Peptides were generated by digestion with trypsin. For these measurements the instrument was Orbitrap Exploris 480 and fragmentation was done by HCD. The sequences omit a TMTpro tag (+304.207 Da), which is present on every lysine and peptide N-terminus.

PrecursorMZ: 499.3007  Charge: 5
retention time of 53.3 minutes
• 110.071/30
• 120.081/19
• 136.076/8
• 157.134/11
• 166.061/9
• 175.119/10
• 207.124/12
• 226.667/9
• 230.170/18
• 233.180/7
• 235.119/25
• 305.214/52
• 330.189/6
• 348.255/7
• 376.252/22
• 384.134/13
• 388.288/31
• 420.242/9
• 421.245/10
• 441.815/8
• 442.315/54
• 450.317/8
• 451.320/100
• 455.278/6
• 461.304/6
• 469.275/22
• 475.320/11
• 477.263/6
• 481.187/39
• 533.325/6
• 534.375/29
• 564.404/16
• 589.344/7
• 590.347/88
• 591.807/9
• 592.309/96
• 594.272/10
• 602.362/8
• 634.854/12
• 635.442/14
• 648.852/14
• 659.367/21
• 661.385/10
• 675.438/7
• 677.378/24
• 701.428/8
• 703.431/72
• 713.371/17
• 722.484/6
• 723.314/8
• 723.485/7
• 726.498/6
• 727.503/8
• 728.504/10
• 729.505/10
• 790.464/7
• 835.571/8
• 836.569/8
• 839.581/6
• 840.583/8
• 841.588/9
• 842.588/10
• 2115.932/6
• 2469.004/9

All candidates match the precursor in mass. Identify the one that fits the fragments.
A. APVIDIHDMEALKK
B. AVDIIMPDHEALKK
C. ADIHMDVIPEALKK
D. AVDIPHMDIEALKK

D, sequence AVDIPHMDIEALKK.

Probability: 99%
Fragment matches:
* 451.32 = y1
* 442.32 = y2(2+)
* 534.38 = y4(2+)
* 376.25 = b1
* 475.32 = b2
* 590.35 = b3
* 703.43 = b4
* 469.28 = b6(2+)
* 592.31 = b8(2+)
* 648.85 = b9(2+)
* 713.37 = b10(2+)
* 348.26 = a1
* 675.44 = a4
* 207.12 = int PH-28
* 235.12 = int PH
* 384.13 = int HMD
* 481.19 = int PHMD
* 594.27 = int PHMDI
* 723.31 = int PHMDIE
* 110.07 = Imm-H
* 305.21 = tag ion